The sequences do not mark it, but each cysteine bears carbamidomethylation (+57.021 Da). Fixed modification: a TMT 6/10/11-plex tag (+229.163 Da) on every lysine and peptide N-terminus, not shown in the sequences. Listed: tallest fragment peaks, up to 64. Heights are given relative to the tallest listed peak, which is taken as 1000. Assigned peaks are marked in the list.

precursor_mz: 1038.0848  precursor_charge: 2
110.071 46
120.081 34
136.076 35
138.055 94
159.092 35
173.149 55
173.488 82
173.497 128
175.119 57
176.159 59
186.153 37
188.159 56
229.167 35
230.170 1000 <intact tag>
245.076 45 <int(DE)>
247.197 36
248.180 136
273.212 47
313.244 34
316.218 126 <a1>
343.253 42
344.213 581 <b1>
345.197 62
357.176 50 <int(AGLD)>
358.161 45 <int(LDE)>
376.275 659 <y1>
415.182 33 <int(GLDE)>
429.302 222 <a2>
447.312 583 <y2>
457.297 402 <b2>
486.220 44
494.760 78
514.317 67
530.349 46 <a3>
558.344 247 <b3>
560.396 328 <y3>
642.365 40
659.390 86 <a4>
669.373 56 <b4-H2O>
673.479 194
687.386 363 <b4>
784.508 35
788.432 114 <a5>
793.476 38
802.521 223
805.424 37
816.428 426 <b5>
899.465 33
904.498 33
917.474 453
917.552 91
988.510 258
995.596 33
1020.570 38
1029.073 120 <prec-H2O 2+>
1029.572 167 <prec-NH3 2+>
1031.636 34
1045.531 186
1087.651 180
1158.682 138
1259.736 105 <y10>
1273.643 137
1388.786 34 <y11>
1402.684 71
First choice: NLTEELAGLDETIAK
Reliability: almost certain, 99%
Modified residues: only the fixed ones; Mass error: -0.6 ppm; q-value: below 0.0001; Precursor neutral mass: 2074.155 Da

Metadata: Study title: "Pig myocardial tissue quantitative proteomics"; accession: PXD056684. The sample was obtained from Sus scrofa domesticus. The sample: strain: Large White; material: myocardial tissue. Digested with trypsin. The fragmentation method was HCD, and the measurements were made on Orbitrap Fusion.